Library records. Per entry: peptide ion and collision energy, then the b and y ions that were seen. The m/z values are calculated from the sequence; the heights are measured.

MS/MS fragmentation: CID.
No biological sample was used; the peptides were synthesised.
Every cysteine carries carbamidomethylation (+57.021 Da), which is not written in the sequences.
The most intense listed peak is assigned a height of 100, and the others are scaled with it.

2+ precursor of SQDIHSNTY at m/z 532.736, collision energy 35
182.081; 41 = y(1) / 216.098; 29 = b(2) / 283.129; 22 = y(2) / 311.135; 1 = y(5)^2 / 331.125; 12 = b(3) / 334.654; 1 = b(6)^2
391.675; 2 = b(7)^2 / 397.172; 1 = y(3) / 425.190; 9 = y(7)^2 / 442.199; 92 = b(8)^2 / 444.209; 8 = b(4) / 484.204; 7 = y(4)
489.220; 4 = y(8)^2 / 581.268; 18 = b(5) / 621.263; 21 = y(5) / 668.300; 8 = b(6) / 734.347; 10 = y(6) / 782.343; 28 = b(7)
849.374; 61 = y(7) / 883.390; 100 = b(8) / 977.432; 1 = y(8)

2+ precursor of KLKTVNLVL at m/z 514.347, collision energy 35
231.170; 12 = y(2) / 236.168; 1 = b(4)^2 / 242.186; 10 = b(2) / 344.254; 1 = y(3) / 370.281; 8 = b(3) / 393.758; 1 = y(7)^2
399.266; 17 = b(7)^2 / 448.800; 100 = b(8)^2 / 450.300; 3 = y(8)^2 / 458.297; 16 = y(4) / 471.329; 7 = b(4) / 557.366; 2 = y(5)
570.397; 16 = b(5) / 658.413; 3 = y(6) / 684.440; 8 = b(6) / 786.508; 8 = y(7) / 797.524; 32 = b(7) / 896.593; 7 = b(8)
899.592; 13 = y(8)

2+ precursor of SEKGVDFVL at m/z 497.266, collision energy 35
201.603; 1 = b(4)^2 / 217.082; 2 = b(2) / 231.170; 6 = y(2) / 251.137; 1 = b(5)^2 / 308.650; 1 = b(6)^2 / 345.177; 5 = b(3)
378.239; 3 = y(3) / 382.185; 8 = b(7)^2 / 402.198; 1 = b(4) / 431.719; 100 = b(8)^2 / 453.750; 1 = y(8)^2 / 501.267; 1 = b(5)
592.334; 1 = y(5) / 616.294; 7 = b(6) / 649.356; 2 = y(6) / 763.362; 33 = b(7) / 777.451; 5 = y(7) / 862.430; 52 = b(8)

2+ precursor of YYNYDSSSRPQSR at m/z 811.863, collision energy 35
262.151; 2 = y(2) / 327.134; 7 = b(2) / 365.701; 2 = y(6)^2 / 390.210; 2 = y(3) / 409.217; 2 = y(7)^2 / 441.177; 11 = b(3)
452.733; 100 = y(8)^2 / 487.262; 60 = y(4) / 510.247; 4 = y(9)^2 / 568.736; 1 = b(9)^2 / 591.779; 7 = y(10)^2 / 604.240; 4 = b(4)
643.363; 4 = y(5) / 648.800; 11 = y(11)^2 / 681.291; 1 = b(11)^2 / 719.267; 10 = b(5) / 724.807; 1 = b(12)^2 / 730.332; 12 = y(12)^2
730.395; 12 = y(6) / 817.427; 1 = y(7) / 893.331; 1 = b(7) / 904.460; 28 = y(8) / 980.363; 1 = b(8) / 1019.486; 2 = y(9)
1136.464; 36 = b(9) / 1182.550; 1 = y(10) / 1233.517; 1 = b(10) / 1296.593; 1 = y(11) / 1361.576; 3 = b(11) / 1448.608; 7 = b(12)

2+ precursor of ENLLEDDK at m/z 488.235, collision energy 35
147.113; 1 = y(1) / 244.093; 5 = b(2) / 253.608; 1 = y(4)^2 / 262.140; 12 = y(2) / 310.150; 2 = y(5)^2 / 357.177; 5 = b(3)
366.692; 5 = y(6)^2 / 377.167; 43 = y(3) / 470.261; 30 = b(4) / 506.209; 100 = y(4) / 599.304; 2 = b(5) / 619.293; 45 = y(5)
714.330; 6 = b(6) / 732.377; 12 = y(6) / 829.357; 2 = b(7) / 846.420; 1 = y(7)

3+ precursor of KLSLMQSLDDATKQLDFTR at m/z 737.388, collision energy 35
212.121; 1 = y(3)^2 / 242.186; 3 = b(2) / 276.167; 2 = y(2) / 287.175; 1 = b(5)^2 / 326.177; 1 = y(5)^2 / 329.218; 1 = b(3)
351.204; 1 = b(6)^2 / 390.206; 1 = y(6)^2 / 423.235; 26 = y(3) / 442.302; 5 = b(4) / 451.262; 1 = b(8)^2 / 454.253; 6 = y(7)^2
504.777; 3 = y(8)^2 / 508.776; 2 = b(9)^2 / 538.262; 12 = y(4) / 540.296; 15 = y(9)^2 / 566.289; 4 = b(10)^2 / 573.343; 7 = b(5)
597.809; 25 = y(10)^2 / 601.808; 4 = b(11)^2 / 651.346; 19 = y(5) / 652.332; 10 = b(12)^2 / 655.323; 7 = y(11)^2 / 701.401; 9 = b(6)
711.865; 7 = y(12)^2 / 716.379; 16 = b(13)^2 / 755.381; 13 = y(13)^2 / 779.405; 36 = y(6) / 780.409; 18 = b(14)^2 / 788.433; 6 = b(7)
819.410; 11 = y(14)^2 / 836.951; 7 = b(15)^2 / 884.930; 32 = y(15)^2 / 894.464; 23 = b(16)^2 / 901.518; 3 = b(8) / 907.500; 13 = y(7)
941.472; 16 = y(16)^2 / 967.998; 5 = b(17)^2 / 984.988; 100 = y(17)^2 / 1008.547; 6 = y(8) / 1016.544; 12 = b(9) / 1018.522; 4 = b(18)^2
1041.530; 60 = y(18)^2 / 1079.584; 4 = y(9) / 1131.571; 9 = b(10) / 1194.611; 4 = y(10) / 1202.609; 4 = b(11) / 1303.656; 7 = b(12)
1309.638; 3 = y(11) / 1422.722; 1 = y(12) / 1431.751; 2 = b(13) / 1509.754; 1 = y(13) / 1637.813; 1 = y(14)

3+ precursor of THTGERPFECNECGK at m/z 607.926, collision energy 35
199.095; 1 = b(4)^2 / 204.134; 1 = y(2) / 239.114; 21 = b(2) / 247.107; 1 = y(4)^2 / 304.129; 1 = y(5)^2 / 340.162; 3 = b(3)
341.667; 1 = b(6)^2 / 364.165; 5 = y(3) / 384.144; 1 = y(6)^2 / 397.183; 1 = b(4) / 448.665; 1 = y(7)^2 / 463.728; 1 = b(8)^2
493.208; 1 = y(4) / 522.200; 3 = y(8)^2 / 528.249; 2 = b(9)^2 / 570.726; 2 = y(9)^2 / 648.777; 2 = y(10)^2 / 665.286; 1 = b(11)^2
713.298; 1 = y(11)^2 / 729.807; 2 = b(12)^2 / 741.809; 51 = y(12)^2 / 767.281; 3 = y(6) / 779.379; 1 = b(7) / 792.333; 100 = y(13)^2
809.822; 1 = b(13)^2 / 860.862; 1 = y(14)^2 / 896.324; 1 = y(7) / 926.448; 1 = b(8) / 1043.392; 1 = y(8) / 1055.490; 1 = b(9)
1140.445; 1 = y(9) / 1215.521; 1 = b(10)

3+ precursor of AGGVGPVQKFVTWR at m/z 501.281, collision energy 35
175.119; 1 = y(1) / 186.087; 3 = b(3) / 231.627; 1 = y(3)^2 / 281.161; 1 = y(4)^2 / 285.156; 9 = b(4) / 342.177; 2 = b(5)
354.695; 1 = y(5)^2 / 361.198; 1 = y(2) / 397.730; 1 = b(9)^2 / 418.742; 2 = y(6)^2 / 462.246; 8 = y(3) / 471.264; 4 = b(10)^2
482.772; 2 = y(7)^2 / 520.798; 4 = b(11)^2 / 532.306; 1 = y(8)^2 / 538.298; 1 = b(7) / 561.314; 3 = y(4) / 571.322; 1 = b(12)^2
580.832; 14 = y(9)^2 / 609.343; 100 = y(10)^2 / 658.877; 7 = y(11)^2 / 687.388; 34 = y(12)^2 / 708.383; 2 = y(5) / 715.899; 18 = y(13)^2
794.452; 1 = b(9) / 941.520; 1 = b(10) / 964.536; 1 = y(7) / 1040.589; 1 = b(11) / 1063.605; 1 = y(8)

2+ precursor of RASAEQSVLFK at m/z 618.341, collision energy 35
228.146; 1 = b(2) / 258.132; 1 = b(5)^2 / 294.181; 27 = y(2) / 297.186; 1 = y(5)^2 / 315.178; 1 = b(3) / 322.162; 1 = b(6)^2
361.216; 1 = y(6)^2 / 365.678; 2 = b(7)^2 / 386.215; 1 = b(4) / 407.265; 19 = y(3) / 415.212; 4 = b(8)^2 / 461.256; 1 = y(8)^2
471.754; 6 = b(9)^2 / 506.334; 3 = y(4) / 515.257; 13 = b(5) / 540.290; 1 = y(10)^2 / 545.288; 2 = b(10)^2 / 593.366; 3 = y(5)
643.316; 7 = b(6) / 721.424; 6 = y(6) / 730.348; 12 = b(7) / 829.416; 59 = b(8) / 850.467; 1 = y(7) / 921.504; 1 = y(8)
942.500; 100 = b(9) / 1008.536; 1 = y(9) / 1079.573; 3 = y(10) / 1089.569; 41 = b(10)

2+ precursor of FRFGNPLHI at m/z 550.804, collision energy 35
240.152; 1 = y(4)^2 / 269.161; 25 = y(2) / 297.174; 1 = y(5)^2 / 304.177; 2 = b(2) / 311.658; 1 = b(5)^2 / 360.185; 6 = b(6)^2
382.245; 1 = y(3) / 399.219; 1 = y(7)^2 / 416.727; 6 = b(7)^2 / 451.245; 1 = b(3) / 479.298; 7 = y(4) / 485.256; 100 = b(8)^2
508.267; 1 = b(4) / 593.341; 1 = y(5) / 622.310; 12 = b(5) / 650.362; 1 = y(6) / 719.362; 1 = b(6) / 797.430; 3 = y(7)
832.446; 71 = b(7) / 953.532; 1 = y(8) / 969.505; 1 = b(8)

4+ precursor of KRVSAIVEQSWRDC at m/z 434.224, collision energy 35
143.105; 1 = b(2)^2 / 157.773; 1 = b(4)^3 / 179.048; 19 = y(1) / 181.452; 2 = b(5)^3 / 219.147; 1 = b(6)^3 / 236.156; 1 = b(4)^2
252.169; 1 = b(7)^3 / 271.674; 1 = b(5)^2 / 285.203; 1 = b(2) / 294.075; 10 = y(2) / 295.184; 5 = b(8)^3 / 318.632; 17 = y(4)^2
328.216; 11 = b(6)^2 / 337.870; 46 = b(9)^3 / 362.148; 19 = y(5)^2 / 366.880; 49 = b(10)^3 / 377.750; 18 = b(7)^2 / 384.272; 5 = b(3)
428.907; 1 = b(11)^3 / 442.272; 36 = b(8)^2 / 450.177; 22 = y(3) / 471.304; 1 = b(4) / 480.941; 30 = b(12)^3 / 506.301; 100 = b(9)^2
519.283; 29 = b(13)^3 / 542.341; 5 = b(5) / 549.817; 19 = b(10)^2 / 632.293; 1 = y(10)^2 / 636.256; 40 = y(4) / 655.425; 2 = b(6)
723.288; 27 = y(5) / 725.343; 4 = y(12)^2 / 754.493; 2 = b(7) / 778.421; 1 = b(13)^2 / 803.394; 1 = y(13)^2 / 851.346; 1 = y(6)
883.536; 1 = b(8) / 1011.595; 1 = b(9)

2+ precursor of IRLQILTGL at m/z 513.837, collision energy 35
189.123; 27 = y(2) / 256.171; 1 = b(4)^2 / 270.192; 8 = b(2) / 290.171; 53 = y(3) / 312.713; 1 = b(5)^2 / 369.255; 2 = b(6)^2
383.277; 7 = b(3) / 403.255; 37 = y(4) / 419.779; 20 = b(7)^2 / 448.290; 37 = b(8)^2 / 457.295; 2 = y(8)^2 / 511.335; 1 = b(4)
624.419; 47 = b(5) / 644.398; 1 = y(6) / 737.503; 100 = b(6) / 757.482; 8 = y(7) / 838.551; 72 = b(7) / 895.572; 21 = b(8)
913.583; 1 = y(8)